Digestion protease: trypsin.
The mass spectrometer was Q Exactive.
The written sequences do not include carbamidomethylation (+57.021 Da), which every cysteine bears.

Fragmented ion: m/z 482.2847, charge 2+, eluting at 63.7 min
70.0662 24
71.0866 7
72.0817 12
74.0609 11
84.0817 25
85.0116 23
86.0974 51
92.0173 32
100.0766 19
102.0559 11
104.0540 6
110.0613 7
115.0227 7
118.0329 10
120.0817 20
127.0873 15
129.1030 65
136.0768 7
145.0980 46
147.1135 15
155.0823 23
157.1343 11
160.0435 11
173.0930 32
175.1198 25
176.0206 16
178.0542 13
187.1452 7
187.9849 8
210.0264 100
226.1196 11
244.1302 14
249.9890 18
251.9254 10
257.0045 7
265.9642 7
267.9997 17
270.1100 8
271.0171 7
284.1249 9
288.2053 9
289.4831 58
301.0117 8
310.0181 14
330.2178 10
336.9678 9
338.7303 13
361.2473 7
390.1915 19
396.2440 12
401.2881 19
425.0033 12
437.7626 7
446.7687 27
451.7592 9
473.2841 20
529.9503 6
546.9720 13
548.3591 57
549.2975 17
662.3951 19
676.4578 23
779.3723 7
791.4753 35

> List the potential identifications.
- ATDKFILR | high

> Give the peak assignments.
74.0609 = T immonium, 84.0817 = K-NH3 immonium, 86.0974 = L/I immonium, 120.0817 = F immonium, 145.0980 = a2, 155.0823 = b2-H2O, 173.0930 = b2, 175.1198 = y1, 270.1100 = b3-H2O, 288.2053 = y2, 330.2178 = y5-NH3 2+, 338.7303 = y5 2+, 396.2440 = y6 2+, 401.2881 = y3, 437.7626 = y7-H2O 2+, 446.7687 = y7 2+, 473.2841 = parent-H2O 2+, 548.3591 = y4, 676.4578 = y5, 791.4753 = y6

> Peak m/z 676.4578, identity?
m/z 676.4578 is due to y5, that is, the last 5 residues (KFILR), charge 1+.